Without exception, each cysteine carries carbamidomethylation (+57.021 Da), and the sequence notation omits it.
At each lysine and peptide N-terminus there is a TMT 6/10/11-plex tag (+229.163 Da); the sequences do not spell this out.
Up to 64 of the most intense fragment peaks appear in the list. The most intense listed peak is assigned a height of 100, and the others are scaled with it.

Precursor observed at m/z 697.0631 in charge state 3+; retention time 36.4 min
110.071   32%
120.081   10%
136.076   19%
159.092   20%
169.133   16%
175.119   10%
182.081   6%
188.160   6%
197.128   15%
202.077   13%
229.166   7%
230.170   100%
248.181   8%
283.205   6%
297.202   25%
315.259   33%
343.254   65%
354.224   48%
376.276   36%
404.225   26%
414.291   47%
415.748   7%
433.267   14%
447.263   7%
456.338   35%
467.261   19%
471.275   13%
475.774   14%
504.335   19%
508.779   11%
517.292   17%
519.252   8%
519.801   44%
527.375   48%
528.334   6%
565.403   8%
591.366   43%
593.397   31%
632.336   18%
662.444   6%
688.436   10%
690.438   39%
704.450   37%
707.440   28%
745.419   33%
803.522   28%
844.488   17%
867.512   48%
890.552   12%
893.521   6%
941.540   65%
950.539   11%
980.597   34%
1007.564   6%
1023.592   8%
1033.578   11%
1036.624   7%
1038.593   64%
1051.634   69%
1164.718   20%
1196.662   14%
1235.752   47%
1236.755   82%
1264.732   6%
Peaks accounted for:
110.07	immonium H
159.09	immonium W
169.13	int. PV-CO
175.12	y1
197.13	int. PV
230.17	intact tag
297.20	b3^2
315.26	a1
343.25	b1
354.22	b4^2
404.23	y3
447.26	b5^2
456.34	b2
467.26	b6-NH3^2
471.28	y8^2
475.77	b6^2
517.29	b7-H2O^2
519.25	y4
519.80	y9^2
565.40	a3
593.40	b3
632.34	y5
707.44	b4
745.42	y6
844.49	y7
893.52	b5
941.54	y8
950.54	b6
1033.58	b7-H2O
1038.59	y9
1196.66	y11
Interpretation: LLHNWGTPPVILDQTR (almost certain, 99%)
Calculated monoisotopic mass: 2088.1683 Da; Matched intensity: 53%; Bond coverage: 14 of 15; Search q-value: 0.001

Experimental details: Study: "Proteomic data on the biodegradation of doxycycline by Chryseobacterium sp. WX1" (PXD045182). Sample: Chryseobacterium sp. P567. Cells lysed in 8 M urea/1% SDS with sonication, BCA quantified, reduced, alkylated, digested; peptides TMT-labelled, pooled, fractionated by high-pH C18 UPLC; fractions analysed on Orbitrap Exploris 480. The sample: strain: WX1; material: cells; time: 24 h; medium: doxycycline degradation medium. The digesting enzyme was trypsin. Tandem mass spectra were obtained on Orbitrap Exploris 480 by means of HCD fragmentation.